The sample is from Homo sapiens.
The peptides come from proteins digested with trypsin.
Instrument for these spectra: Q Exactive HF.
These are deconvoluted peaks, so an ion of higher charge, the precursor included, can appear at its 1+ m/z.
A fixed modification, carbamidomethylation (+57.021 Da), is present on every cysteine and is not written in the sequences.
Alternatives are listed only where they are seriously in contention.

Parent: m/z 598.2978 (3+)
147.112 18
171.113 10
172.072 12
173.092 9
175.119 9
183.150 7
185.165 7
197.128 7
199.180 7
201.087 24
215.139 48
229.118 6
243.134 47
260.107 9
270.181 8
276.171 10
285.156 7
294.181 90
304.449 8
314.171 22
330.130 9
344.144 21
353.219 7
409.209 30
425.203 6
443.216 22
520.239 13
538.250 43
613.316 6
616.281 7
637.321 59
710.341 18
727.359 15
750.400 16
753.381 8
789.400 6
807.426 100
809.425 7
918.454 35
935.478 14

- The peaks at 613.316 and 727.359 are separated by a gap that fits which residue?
  The match is asparagine (N): gap 114.043, residue mass 114.043.

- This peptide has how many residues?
  Length: 16 residues.

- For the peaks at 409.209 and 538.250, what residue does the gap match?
  The residue matching the gap of 129.041 is glutamate (E), residue mass 129.043.

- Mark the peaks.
  y1 +K: 147.112
y2 +F: 294.181
y3 +D: 409.209
y4 +E: 538.250
y5 +V: 637.321
y6 +L: 750.400
y7 +G: 807.426
y8 +Q: 935.478
b2 +LE: 243.134
b3 +A: 314.171
b4 +E: 443.216
b6 +LG: 613.316
b7 +N: 727.359
y2-H2O: 276.171
y4-H2O: 520.239
y8-NH3: 918.454
b4-H2O: 425.203
b7-NH3: 710.341
a2: 215.139
int(LG): 171.113
int(GN): 172.072
int(EA-CO): 173.092
int(EA): 201.087
int(VE): 229.118
int(MQ): 260.107
int(GLV): 270.181
int(LGN): 285.156
int(EAE): 330.130
int(VED): 344.144

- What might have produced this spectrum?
  LEAELGNMQGLVEDFK
Estimated probability: 0.99

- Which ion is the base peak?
  What appears at m/z 807.426 is y7, namely the last 7 residues (GLVEDFK), charge 1+.